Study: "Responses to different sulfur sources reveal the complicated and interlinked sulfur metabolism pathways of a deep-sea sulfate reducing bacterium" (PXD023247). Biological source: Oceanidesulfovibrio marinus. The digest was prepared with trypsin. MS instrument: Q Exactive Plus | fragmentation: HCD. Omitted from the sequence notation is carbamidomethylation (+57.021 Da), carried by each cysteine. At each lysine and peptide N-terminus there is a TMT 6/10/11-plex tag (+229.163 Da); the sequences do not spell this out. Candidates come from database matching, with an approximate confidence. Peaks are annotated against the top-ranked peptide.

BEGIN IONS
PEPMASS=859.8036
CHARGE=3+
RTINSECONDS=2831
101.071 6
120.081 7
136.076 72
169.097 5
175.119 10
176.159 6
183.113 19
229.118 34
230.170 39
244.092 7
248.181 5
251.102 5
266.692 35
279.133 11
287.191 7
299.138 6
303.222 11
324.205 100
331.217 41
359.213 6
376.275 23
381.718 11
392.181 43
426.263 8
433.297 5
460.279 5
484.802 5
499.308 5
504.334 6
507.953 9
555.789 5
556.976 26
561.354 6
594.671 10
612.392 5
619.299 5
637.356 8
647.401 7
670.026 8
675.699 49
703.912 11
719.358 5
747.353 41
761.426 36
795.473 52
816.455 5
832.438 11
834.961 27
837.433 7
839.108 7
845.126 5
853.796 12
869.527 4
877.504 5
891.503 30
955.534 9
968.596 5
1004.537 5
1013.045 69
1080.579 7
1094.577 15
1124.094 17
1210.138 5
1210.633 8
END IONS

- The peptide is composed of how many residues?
  19 residues in total.

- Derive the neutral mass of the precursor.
  Subtract 1.00728 from the m/z and multiply the result by 3: 2576.389 Da.

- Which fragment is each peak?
  324.21 = y3²⁺ | 331.22 = b1 | 230.17 = tag ion | 266.69 = y2²⁺ | 376.28 = y1 | 1124.09 = y18²⁺ | 853.80 = parent-H2O³⁺ | 303.22 = a1 | 381.72 = y4²⁺ | 120.08 = imm. F | 647.40 = y3 | 101.07 = imm. Q | 555.79 = y7²⁺ | 968.60 = b8 | 612.39 = b4 | 499.31 = b3 | 869.53 = b7

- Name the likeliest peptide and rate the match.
  TPAIASVVQLEEFSNN(+0.98)DRK (confidence 90%); TPAIASVVQLEEFSN(+0.98)NDRK (confidence 5%)

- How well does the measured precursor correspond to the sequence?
  The theoretical m/z is 859.8023, which gives an error of +1.5 ppm.